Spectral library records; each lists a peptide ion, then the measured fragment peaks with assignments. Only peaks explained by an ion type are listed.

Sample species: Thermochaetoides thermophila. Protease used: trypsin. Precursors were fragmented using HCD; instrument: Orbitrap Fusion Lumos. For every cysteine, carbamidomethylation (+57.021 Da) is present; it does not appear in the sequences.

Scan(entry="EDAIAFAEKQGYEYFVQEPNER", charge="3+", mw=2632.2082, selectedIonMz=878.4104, peaks=[(245.08,298,"b2"),(298.10,166,"b3-H2O"),(300.15,82,"internal DAI"),(316.11,546,"b3"),(341.15,83,"internal EPN"),(411.19,113,"b4-H2O"),(429.20,109,"b4"),(498.23,121,"y4-NH3"),(515.26,999,"y4"),(644.30,462,"y5"),(755.33,201,"y6-NH3"),(772.36,816,"y6"),(871.43,677,"y7"),(1018.49,538,"y8"),(1103.01,124,"y18²⁺"),(1103.52,239,"y18²⁺ iso1"),(1181.56,300,"y9"),(1310.60,189,"y10"),(1452.67,90,"b13"),(1530.68,186,"y12"),(1658.74,125,"y13")])
Confidence in the match: 99%

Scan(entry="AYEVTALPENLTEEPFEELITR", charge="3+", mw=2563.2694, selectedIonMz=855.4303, peaks=[(207.11,299,"a2"),(227.10,70,"internal PE"),(235.11,165,"b2"),(276.17,116,"y2"),(293.11,83,"internal YE"),(341.14,288,"internal PEN"),(364.15,182,"b3"),(454.23,126,"internal LPEN"),(502.77,123,"y8²⁺"),(617.29,129,"b6-H2O"),(631.38,127,"y5"),(635.31,87,"b6"),(760.42,162,"y6"),(907.49,131,"y7"),(1004.54,999,"y8"),(1133.58,263,"y9"),(1262.62,254,"y10"),(1363.67,250,"y11"),(1476.76,110,"y12"),(1816.91,93,"y15")])
Confidence in the match: 99%

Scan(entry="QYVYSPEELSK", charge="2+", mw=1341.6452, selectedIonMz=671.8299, peaks=[(185.09,36,"internal SP"),(216.13,45,"y2-H2O"),(223.11,77,"internal YS-CO"),(227.10,98,"internal PE"),(234.14,208,"y2"),(235.14,91,"internal YV-CO"),(243.13,218,"internal EL"),(251.10,91,"internal YS"),(263.14,45,"internal YV"),(264.13,480,"a2"),(274.12,370,"b2-H2O"),(275.10,81,"b2-NH3"),(292.13,253,"b2"),(347.23,176,"y3"),(351.69,115,"y6²⁺"),(356.15,190,"internal PEE"),(373.19,206,"b3-H2O"),(374.17,233,"b3-NH3"),(391.20,198,"b3"),(443.18,85,"internal SPEE"),(469.23,121,"internal PEEL"),(476.27,148,"y4"),(536.25,73,"b4-H2O"),(556.26,137,"internal PEELS"),(623.28,73,"b5-H2O"),(624.27,38,"b5-NH3"),(662.82,829,"parent-H2O²⁺"),(684.36,52,"y6-H2O"),(702.37,904,"y6"),(771.39,59,"y7-H2O"),(789.40,855,"y7"),(849.38,87,"b7-H2O"),(934.45,42,"y8-H2O"),(952.46,999,"y8"),(978.42,175,"b8-H2O"),(1051.53,677,"y9"),(1091.50,86,"b9-H2O"),(1178.54,43,"b10-H2O"),(1214.59,87,"y10")])
Confidence in the match: 99%

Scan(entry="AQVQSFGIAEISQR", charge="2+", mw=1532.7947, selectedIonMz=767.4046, peaks=[(183.08,230,"b2-NH3"),(200.10,999,"b2"),(200.14,29,"internal QV-CO"),(216.10,60,"internal QS"),(228.13,174,"internal QV"),(235.11,17,"internal SF"),(242.15,18,"internal GIA"),(286.15,24,"y2-NH3"),(292.13,24,"internal SFG"),(297.16,29,"internal VQS-H2O"),(299.17,189,"b3"),(303.18,44,"y2"),(315.17,50,"internal VQS"),(356.19,37,"internal QVQ"),(363.17,21,"internal QSF"),(373.18,30,"y3-NH3"),(390.21,195,"y3"),(410.20,31,"b4-NH3"),(427.23,20,"b4"),(486.26,19,"y4-NH3"),(503.29,180,"y4"),(514.26,35,"b5"),(609.32,60,"y11-H2O²⁺"),(632.34,133,"y5"),(703.37,473,"y6"),(816.46,147,"y7"),(873.48,617,"y8"),(1020.54,448,"y9"),(1089.56,25,"y10-H2O"),(1107.58,852,"y10"),(1217.63,57,"y11-H2O"),(1218.61,114,"y11-NH3"),(1235.63,446,"y11"),(1317.68,26,"y12-NH3"),(1334.70,308,"y12")])
Confidence in the match: 99%